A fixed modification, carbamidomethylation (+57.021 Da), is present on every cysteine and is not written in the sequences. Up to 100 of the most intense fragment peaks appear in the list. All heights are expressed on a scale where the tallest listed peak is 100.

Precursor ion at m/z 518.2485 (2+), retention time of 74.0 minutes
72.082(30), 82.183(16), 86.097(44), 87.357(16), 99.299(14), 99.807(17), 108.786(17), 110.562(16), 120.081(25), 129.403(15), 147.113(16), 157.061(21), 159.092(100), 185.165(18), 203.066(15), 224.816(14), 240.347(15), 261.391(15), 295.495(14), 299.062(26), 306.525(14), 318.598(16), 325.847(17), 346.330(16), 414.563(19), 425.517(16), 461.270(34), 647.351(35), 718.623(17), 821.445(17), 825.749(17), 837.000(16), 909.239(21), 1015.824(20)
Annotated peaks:
159.092 immonium W
647.351 y6
461.270 y5
72.082 immonium V
147.113 y1
203.066 b2
ID: SDWWGGTVK (confidence 0.98)
PTMs: none; Calculated mass: 1034.4821 Da; Backbone bonds with an ion: 4 of 8; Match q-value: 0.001; Protein match: Proproteinase E-like (LOC115590847, A0A671WFH4); Protein positions: 191-199; Measured neutral mass: 1034.482 Da

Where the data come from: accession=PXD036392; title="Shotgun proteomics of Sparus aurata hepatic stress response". The sample comes from Sparus aurata. Recorded for this sample: material: liver; trial: net handling; time: 45 days. The enzyme used for digestion was trypsin. MS instrument: Q Exactive.